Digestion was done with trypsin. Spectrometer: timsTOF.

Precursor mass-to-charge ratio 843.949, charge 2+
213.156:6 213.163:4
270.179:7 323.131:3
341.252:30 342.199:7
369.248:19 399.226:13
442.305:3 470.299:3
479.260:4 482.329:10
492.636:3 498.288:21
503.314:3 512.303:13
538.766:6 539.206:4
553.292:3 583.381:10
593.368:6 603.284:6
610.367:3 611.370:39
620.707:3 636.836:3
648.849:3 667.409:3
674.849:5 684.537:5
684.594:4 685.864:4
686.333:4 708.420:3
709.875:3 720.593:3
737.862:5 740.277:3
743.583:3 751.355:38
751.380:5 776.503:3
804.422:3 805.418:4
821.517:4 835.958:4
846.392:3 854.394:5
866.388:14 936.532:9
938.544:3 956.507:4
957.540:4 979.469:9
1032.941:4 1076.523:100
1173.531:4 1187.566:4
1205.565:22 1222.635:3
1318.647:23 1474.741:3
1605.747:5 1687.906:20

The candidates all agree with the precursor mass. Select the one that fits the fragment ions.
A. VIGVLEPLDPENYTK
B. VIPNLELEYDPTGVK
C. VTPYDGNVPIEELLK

It is A, VIGVLEPLDPENYTK. b and y ions matched in the spectrum: 18 for A, 3 for B and 1 for C.

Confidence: confident, 99%
Annotated peaks:
1076.523: y(9)
611.370: b(6)
751.355: y(6)
341.252: a(4)
1318.647: y(11)
1205.565: y(10)
369.248: b(4)
866.388: y(7)
583.381: a(6)
482.329: b(5)
979.469: y(8)
936.532: b(9)
270.179: b(3)
342.199: internal VLE
538.766: y(9)^2
213.156: b(2)
603.284: y(10)^2
593.368: b(6)-H2O
737.862: y(13)^2
821.517: b(8)
1187.566: y(10)-H2O
708.420: b(7)
1474.741: y(13)